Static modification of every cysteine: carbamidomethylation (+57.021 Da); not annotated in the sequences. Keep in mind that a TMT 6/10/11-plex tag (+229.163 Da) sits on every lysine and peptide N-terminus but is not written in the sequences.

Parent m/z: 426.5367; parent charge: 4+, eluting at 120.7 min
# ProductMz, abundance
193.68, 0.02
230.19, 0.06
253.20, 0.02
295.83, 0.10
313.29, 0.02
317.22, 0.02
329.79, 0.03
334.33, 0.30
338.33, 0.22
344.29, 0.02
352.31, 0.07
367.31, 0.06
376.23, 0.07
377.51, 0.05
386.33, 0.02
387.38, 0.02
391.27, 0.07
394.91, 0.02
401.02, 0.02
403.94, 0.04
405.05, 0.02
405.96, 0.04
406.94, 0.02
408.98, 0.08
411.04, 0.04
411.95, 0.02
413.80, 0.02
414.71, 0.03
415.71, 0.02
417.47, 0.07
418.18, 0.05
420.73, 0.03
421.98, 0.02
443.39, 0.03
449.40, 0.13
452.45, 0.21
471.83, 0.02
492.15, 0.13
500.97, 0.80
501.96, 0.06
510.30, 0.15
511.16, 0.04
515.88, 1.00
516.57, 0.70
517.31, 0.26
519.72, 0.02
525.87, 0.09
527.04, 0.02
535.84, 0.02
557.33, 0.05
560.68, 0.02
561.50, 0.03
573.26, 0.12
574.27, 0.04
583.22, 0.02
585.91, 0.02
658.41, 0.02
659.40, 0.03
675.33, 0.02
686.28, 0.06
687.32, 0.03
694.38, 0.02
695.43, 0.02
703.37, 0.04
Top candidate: RFGIPGLKK
Confidence in the match: 99%
PTMs: only the fixed ones
Theoretical neutral mass: 1702.1226 Da
Mass error: -2.9 ppm
Bond coverage: 5 of 8
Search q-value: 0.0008
From protein: 4-hydroxy-2-oxoglutarate aldolase, mitochondrial (Hoga1, A6JHA2)
Protein's organism: Rattus norvegicus
Neutral mass: 1702.118 Da
Fragment annotation: b3²⁺ (295.83), y5³⁺ (334.33), y1 (376.23), b1 (386.33), y4²⁺ (452.45), y5²⁺ (500.97), b3-NH3 (573.26), b3-NH3 isotope (574.27), b4 (703.37)

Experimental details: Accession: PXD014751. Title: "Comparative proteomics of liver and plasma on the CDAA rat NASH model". Sample origin: Rattus norvegicus. Proteolytic enzyme: trypsin. Spectra from Orbitrap Fusion Lumos, fragmentation method CID. Fragment tolerance: 0.5 m/z.